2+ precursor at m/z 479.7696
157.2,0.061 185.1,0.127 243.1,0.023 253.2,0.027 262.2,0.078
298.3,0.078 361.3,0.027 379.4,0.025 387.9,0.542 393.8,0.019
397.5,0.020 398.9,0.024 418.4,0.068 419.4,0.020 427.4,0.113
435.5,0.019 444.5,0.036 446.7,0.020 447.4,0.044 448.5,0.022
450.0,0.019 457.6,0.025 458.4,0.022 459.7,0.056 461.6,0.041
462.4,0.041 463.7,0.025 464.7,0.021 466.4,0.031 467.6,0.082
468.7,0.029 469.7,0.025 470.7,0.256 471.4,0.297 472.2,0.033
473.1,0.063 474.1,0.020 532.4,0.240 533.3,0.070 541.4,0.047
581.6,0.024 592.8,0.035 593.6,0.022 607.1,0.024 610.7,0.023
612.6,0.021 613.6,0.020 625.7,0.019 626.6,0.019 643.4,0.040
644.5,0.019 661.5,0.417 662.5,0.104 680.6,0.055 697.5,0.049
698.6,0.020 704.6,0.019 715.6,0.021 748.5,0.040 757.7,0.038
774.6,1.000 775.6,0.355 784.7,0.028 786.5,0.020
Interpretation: AILENGVSR
Match confidence: secure, 99%
Could also be: none
Mods: none
Monoisotopic mass: 957.5243 Da
Bond coverage: 6 of 8
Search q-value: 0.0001
Organism: Selaginella moellendorffii
Observed mass: 957.525 Da
What each peak is: 185.1 [b_2]; 262.2 [y_2]; 298.3 [b_3]; 361.3 [y_3]; 387.9 [y_7^2+]; 418.4 [y_4]; 419.4 [y_4 isotope]; 427.4 [b_4]; 470.7 [prec-H2O^2+]; 532.4 [y_5]; 533.3 [y_5 isotope]; 541.4 [b_5]; 643.4 [y_6-H2O]; 661.5 [y_6]; 662.5 [y_6 isotope]; 680.6 [b_7-NH3]; 697.5 [b_7]; 698.6 [b_7 isotope]; 774.6 [y_7]; 775.6 [y_7 isotope]

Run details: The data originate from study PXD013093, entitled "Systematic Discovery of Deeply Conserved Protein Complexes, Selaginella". Sampled organism(s): Selaginella moellendorffii. Cleaved with trypsin. Acquisition instrument: Orbitrap Fusion Lumos. Fragment masses are of low resolution, good to about 0.5 m/z.